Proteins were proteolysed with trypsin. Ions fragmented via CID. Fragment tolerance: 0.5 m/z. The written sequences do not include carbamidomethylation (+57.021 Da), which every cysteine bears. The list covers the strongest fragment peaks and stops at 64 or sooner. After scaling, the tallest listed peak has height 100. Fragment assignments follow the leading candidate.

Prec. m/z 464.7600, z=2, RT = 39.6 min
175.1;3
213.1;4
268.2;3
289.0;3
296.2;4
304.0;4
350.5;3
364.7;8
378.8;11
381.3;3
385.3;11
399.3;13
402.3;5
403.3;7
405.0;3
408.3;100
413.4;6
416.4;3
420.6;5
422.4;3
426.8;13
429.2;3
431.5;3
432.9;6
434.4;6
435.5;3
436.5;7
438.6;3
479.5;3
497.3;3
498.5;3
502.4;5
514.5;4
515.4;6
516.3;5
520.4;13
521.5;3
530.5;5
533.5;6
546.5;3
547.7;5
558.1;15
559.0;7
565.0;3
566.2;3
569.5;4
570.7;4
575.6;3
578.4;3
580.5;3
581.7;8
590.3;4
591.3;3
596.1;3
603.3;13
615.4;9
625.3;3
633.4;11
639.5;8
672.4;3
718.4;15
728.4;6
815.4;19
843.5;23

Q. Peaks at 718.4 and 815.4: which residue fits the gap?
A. The observed gap, 97.0, agrees with the residue mass of proline (P), 97.1.

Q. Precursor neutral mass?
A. The m/z less the proton mass (1.00728), all multiplied by 2, is 927.505 Da.

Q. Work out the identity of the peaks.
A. 175.1: y1 | 385.3: y3-H2O or a4 | 399.3: y7-H2O++ | 403.3: y3 | 408.3: y7++ | 603.3: y5 | 639.5: b6 | 718.4: y6 | 815.4: y7

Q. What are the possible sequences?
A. IPDSIIS(fo)R, 90%